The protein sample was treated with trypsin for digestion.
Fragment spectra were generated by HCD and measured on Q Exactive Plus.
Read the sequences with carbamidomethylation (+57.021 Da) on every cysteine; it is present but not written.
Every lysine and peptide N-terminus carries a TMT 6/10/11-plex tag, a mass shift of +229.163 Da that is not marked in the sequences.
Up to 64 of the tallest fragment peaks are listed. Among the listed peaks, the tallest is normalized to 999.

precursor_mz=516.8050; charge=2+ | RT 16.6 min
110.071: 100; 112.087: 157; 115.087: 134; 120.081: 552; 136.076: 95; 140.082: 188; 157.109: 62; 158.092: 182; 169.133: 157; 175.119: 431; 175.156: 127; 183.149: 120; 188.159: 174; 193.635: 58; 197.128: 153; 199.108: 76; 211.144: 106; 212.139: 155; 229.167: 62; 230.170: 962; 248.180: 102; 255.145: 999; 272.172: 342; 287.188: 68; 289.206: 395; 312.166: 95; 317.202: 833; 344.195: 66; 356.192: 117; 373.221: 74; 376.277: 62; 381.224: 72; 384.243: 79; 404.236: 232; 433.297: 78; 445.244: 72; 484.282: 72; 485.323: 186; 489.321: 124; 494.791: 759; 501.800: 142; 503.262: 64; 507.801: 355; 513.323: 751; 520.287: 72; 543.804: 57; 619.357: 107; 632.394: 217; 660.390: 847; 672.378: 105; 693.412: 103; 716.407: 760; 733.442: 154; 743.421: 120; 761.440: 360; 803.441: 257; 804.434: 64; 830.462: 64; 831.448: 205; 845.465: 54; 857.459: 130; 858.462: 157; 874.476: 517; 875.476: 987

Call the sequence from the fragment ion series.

Converting the precursor at m/z 516.8050 (2+) to neutral mass gives 1031.595 Da.

In the y series, reading runs from the C-terminus and begins at water plus a proton (19.018):
y1 175.119: +156.101 = R
y2 272.172: +97.053 = P
y3 373.221: +101.049 = T
y4 520.287: +147.066 = F
y5 619.357: +99.070 = V
y6 716.407: +97.050 = P
From the end of the y ladder to the whole peptide (MH+): 316.20 = S with the terminal +229.16

b series (read from the N-terminus; start 1.007, a proton):
b1 317.202: +316.195 = S with the terminal +229.16
b3 513.323: +196.121 = a gap that may be P + V (this step gives no order)
b4 660.390: +147.067 = F
b5 761.440: +101.050 = T
Gap between the last b ion and the whole peptide (MH+, less water): 253.15 = a gap that may be P + R (this step gives no order)

Match = SPVFTPR, mass (calc.) = 1031.597 Da.

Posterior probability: 99%
Assigned peaks: {"112.09": "immonium R-NH3", "120.08": "immonium F", "157.11": "y1-H2O", "158.09": "y1-NH3", "169.13": "int PV-CO", "175.12": "y1", "197.13": "int PV", "199.11": "int TP", "230.17": "tag ion", "255.15": "y2-NH3", "272.17": "y2", "289.21": "a1", "317.20": "b1", "344.20": "int PVF", "356.19": "y3-NH3", "373.22": "y3", "445.24": "int PVFT", "485.32": "a3", "503.26": "y4-NH3", "507.80": "p-H2O++", "513.32": "b3", "520.29": "y4", "619.36": "y5", "632.39": "a4", "660.39": "b4", "716.41": "y6", "733.44": "a5", "761.44": "b5"}